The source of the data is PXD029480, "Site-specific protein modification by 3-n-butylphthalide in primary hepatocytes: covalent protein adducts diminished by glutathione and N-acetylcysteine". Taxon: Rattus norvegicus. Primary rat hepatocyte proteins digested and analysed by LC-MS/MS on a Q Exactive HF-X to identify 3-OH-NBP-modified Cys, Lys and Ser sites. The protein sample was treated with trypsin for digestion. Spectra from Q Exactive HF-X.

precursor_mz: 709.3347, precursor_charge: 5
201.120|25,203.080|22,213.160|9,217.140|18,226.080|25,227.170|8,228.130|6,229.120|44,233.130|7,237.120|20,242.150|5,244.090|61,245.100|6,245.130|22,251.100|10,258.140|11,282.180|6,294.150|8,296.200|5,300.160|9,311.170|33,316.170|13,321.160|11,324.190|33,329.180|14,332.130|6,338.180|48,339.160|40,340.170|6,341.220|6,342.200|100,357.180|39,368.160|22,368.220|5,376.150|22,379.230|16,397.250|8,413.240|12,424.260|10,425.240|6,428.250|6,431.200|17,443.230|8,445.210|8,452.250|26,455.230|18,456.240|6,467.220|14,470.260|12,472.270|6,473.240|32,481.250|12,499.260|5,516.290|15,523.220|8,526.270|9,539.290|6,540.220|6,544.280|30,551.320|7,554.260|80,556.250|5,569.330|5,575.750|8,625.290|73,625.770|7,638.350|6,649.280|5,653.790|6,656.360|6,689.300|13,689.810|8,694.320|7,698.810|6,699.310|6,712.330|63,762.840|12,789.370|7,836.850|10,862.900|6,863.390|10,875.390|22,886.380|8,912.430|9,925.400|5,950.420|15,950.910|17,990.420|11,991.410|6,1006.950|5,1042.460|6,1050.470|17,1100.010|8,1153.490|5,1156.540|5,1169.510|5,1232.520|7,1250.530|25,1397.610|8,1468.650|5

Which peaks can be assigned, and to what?
338.180 -> y(2), 467.220 -> y(3), 554.260 -> y(4), 625.290 -> y(5), 712.330 -> y(6), 875.390 -> y(7), 990.420 -> y(8), 1153.490 -> y(9), 1250.530 -> y(10), 625.770 -> y(10)++, 1397.610 -> y(11), 699.310 -> y(11)++, 1468.650 -> y(12), 925.400 -> y(24)+++, 244.090 -> b(2), 357.180 -> b(3), 470.260 -> b(4), 569.330 -> b(5), 656.360 -> b(6), 321.160 -> y(2)-NH3, 694.320 -> y(6)-H2O, 1232.520 -> y(10)-H2O, 226.080 -> b(2)-H2O, 339.160 -> b(3)-H2O, 452.250 -> b(4)-H2O, 551.320 -> b(5)-H2O, 638.350 -> b(6)-H2O, 329.180 -> a(3), 213.160 -> LV internal, 242.150 -> LGA internal, 245.130 -> FP internal, 341.220 -> NIL internal, 376.150 -> PYD internal, 523.220 -> FPYD internal

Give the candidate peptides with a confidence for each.
ENILVSLGAVGEGFHNYHHAFPYDYSASEYR (prob. 0.99)

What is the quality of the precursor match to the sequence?
The error is +1.2 ppm, given a calculated m/z of 709.3338.

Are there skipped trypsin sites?
It has none.